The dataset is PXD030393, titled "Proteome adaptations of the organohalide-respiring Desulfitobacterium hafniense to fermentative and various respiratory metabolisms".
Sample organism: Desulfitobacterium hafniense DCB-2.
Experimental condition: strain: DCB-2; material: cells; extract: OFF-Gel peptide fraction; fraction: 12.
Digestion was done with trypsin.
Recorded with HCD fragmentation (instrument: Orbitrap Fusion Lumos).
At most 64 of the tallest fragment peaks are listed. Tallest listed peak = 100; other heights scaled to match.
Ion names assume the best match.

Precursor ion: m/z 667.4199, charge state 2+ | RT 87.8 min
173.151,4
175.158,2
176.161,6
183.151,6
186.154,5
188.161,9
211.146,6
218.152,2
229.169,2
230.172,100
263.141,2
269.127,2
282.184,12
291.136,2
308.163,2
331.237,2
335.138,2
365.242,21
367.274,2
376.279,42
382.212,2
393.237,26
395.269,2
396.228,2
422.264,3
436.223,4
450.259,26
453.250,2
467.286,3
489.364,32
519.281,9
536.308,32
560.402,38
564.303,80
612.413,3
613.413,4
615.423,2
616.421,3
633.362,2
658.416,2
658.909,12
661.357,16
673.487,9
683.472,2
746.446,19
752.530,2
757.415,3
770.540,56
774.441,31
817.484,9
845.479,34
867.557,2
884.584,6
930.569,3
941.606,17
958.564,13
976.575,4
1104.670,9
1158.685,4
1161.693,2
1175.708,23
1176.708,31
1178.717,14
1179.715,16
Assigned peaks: 183.151: internal-PL-CO; 211.146: internal-PL; 230.172: whole tag; 269.127: internal-GNP; 282.184: internal-PLA; 365.242: a1; 376.279: y1; 382.212: internal-GNPL; 393.237: b1; 395.269: internal-PLAL; 396.228: internal-NPLA; 422.264: a2; 450.259: b2; 489.364: y2; 536.308: a3; 560.402: y3; 564.303: b3; 633.362: a4; 658.416: parent-H2O^2; 658.909: parent-NH3^2; 661.357: b4; 673.487: y4; 746.446: a5; 757.415: b5-NH3; 770.540: y5; 774.441: b5; 817.484: a6; 845.479: b6; 867.557: y6-NH3; 884.584: y6; 930.569: a7; 941.606: y7; 958.564: b7
Interpretation: (tmt)-YGNPLALK(tmt) (confidence 0.99)
Formula: C57[13C]8H106N12[15N]2O15 | Explained intensity: 79% | Backbone bonds with an ion: 7 of 7 | Taxon: Desulfitobacterium hafniense | Measured neutral mass: 1332.825 Da | Stretches of unproven order: none